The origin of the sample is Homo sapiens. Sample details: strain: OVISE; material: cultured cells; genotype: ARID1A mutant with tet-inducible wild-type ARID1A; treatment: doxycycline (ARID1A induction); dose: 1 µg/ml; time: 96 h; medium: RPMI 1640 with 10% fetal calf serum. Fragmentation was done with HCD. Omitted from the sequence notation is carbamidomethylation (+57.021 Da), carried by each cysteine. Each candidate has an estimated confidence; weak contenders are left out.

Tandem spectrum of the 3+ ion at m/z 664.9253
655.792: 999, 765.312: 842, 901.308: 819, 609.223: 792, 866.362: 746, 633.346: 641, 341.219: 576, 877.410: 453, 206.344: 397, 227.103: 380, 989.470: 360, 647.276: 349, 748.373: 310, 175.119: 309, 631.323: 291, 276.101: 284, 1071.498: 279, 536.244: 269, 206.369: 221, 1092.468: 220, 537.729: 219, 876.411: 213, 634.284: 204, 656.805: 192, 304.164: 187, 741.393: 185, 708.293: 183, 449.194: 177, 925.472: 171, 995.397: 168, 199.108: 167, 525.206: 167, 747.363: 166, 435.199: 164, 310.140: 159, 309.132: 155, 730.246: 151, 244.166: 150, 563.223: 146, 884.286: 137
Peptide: NGHSETCDPETGVCNCR [almost certain]
Mods: only the fixed ones
Calculated monoisotopic mass: 1991.7520 Da
Cleavages seen: 10 of 16
Protein: Laminin subunit gamma-1 (LAMC1, P11047)
Protein's organism: Homo sapiens
Observed mass: 1991.754 Da
Order taken from the database: N1-H3, S4-E5, T6-D8, N15-C16
Assigned peaks: 175.119 y1, 309.132 b3, 449.194 y3, 525.206 b5, 537.729 y9-H2O^2+, 609.223 y4, 708.293 y5, 765.312 y6, 866.362 y7, 884.286 b8-NH3, 901.308 b8, 995.397 y8, 1092.468 y9